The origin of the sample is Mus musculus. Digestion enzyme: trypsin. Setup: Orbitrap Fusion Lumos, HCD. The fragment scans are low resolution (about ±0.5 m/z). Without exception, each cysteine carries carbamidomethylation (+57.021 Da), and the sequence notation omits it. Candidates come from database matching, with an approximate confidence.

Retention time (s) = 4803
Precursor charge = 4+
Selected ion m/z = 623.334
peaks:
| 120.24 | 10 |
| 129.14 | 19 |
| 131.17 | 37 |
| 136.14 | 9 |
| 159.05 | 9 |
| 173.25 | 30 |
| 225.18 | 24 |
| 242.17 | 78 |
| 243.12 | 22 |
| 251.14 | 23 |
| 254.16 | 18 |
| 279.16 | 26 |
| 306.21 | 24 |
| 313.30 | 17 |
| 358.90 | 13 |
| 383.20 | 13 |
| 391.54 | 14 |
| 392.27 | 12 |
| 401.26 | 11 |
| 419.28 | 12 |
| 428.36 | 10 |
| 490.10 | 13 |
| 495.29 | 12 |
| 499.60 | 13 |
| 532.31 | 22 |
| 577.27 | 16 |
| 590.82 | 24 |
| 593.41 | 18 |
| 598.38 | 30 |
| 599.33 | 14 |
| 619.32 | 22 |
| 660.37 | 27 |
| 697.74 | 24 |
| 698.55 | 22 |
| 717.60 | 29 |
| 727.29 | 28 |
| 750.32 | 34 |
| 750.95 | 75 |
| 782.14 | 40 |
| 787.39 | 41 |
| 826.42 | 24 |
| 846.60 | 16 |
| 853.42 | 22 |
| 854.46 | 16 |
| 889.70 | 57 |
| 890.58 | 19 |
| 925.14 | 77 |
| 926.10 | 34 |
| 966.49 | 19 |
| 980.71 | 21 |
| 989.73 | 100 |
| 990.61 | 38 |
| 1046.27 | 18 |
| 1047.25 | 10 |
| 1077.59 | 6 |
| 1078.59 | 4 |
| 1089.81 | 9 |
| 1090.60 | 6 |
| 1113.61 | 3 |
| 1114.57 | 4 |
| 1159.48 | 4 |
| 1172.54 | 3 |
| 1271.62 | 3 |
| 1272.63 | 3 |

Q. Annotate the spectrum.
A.
* 532.31 = y4
* 358.90 = y6++
* 490.10 = y8++
* 1077.59 = y9
* 717.60 = y12++
* 782.14 = y13++
* 889.70 = y15++
* 593.41 = y15+++
* 925.14 = y16++
* 989.73 = y17++
* 1046.27 = y18++
* 1089.81 = y19++
* 750.32 = y20+++
* 242.17 = b2
* 313.30 = b3
* 1172.54 = b21++
* 129.14 = y1-H2O
* 225.18 = b2-NH3
* 383.20 = b4-NH3
* 495.29 = b5-H2O
* 120.24 = imm. F
* 1078.59 = y9 13C

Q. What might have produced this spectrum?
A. LQASIEASQELDKVFDAIEQKK (prob. 99%)

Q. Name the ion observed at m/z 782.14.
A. The ion y13++ gives the peak at m/z 782.14; it corresponds to the last 13 residues (ELDKVFDAIEQKK), charge 2+.

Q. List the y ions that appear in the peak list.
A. y4, y6, y8, y9, y12, y13, y15, y16, y17, y18, y19 and y20.

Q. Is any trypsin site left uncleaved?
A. n = 2; after K13 and K21.

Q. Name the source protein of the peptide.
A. Inverted formin-2 (Inf2, Q0GNC1), residues 902 to 923.